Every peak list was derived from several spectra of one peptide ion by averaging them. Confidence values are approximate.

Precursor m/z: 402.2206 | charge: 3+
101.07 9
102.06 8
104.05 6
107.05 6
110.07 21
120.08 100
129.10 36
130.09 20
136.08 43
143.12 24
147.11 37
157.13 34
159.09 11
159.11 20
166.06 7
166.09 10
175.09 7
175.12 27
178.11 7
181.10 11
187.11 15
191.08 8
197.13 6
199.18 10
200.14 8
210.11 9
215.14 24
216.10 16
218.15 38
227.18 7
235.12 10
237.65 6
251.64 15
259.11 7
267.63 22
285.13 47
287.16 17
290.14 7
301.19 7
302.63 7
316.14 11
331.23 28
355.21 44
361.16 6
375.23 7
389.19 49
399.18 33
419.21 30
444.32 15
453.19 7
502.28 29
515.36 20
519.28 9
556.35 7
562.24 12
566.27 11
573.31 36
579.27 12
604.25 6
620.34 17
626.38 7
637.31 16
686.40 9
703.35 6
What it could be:
1. FHNYQALLAK, probability 99%
Modifications: none
Species: Escherichia coli
Residues the ladder does not order: F1-H2
Fragment ions:
101.07: immonium Q
110.07: immonium H
120.08: immonium F
129.10: y1-H2O
130.09: y1-NH3
136.08: immonium Y
147.11: y1
191.08: b3-H2O++
200.14: y2-H2O
218.15: y2
285.13: b2
331.23: y3
399.18: b3
444.32: y4
515.36: y5
562.24: b4
626.38: y6-NH3

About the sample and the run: Origin (species): Escherichia coli. Spectra were acquired by HCD fragmentation.